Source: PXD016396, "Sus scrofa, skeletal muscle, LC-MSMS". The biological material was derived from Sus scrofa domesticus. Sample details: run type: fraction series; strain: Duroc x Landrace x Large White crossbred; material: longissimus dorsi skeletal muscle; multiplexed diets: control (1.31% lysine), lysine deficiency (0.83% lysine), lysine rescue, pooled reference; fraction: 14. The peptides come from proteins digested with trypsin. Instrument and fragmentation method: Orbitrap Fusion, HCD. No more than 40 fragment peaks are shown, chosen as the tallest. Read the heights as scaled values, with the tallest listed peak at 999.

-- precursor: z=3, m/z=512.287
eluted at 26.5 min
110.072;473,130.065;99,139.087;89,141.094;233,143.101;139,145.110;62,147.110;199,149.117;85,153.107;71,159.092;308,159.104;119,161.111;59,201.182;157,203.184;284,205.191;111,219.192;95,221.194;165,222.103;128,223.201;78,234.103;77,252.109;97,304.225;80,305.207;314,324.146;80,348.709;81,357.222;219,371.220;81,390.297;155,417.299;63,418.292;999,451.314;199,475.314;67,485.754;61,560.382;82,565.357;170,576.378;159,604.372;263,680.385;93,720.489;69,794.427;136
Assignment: (itraq8)-IWHNDNK(itraq8), 99%
PTMs: an iTRAQ 8-plex tag on the N-terminus and an iTRAQ 8-plex tag on K7; Theoretical neutral mass: 1533.8513 Da; Precursor neutral mass: 1533.839 Da; Peptide ends: one end was not made by the enzyme
Ion assignments: 418.292 is b1, 110.072 is imm(H), 159.092 is imm(W), 604.372 is b2, 451.314 is y1, 565.357 is y2, 576.378 is a2, 390.297 is a1, 794.427 is y4, 252.109 is int HN, 680.385 is y3, 371.220 is b3++, 324.146 is int WH, 485.754 is b5++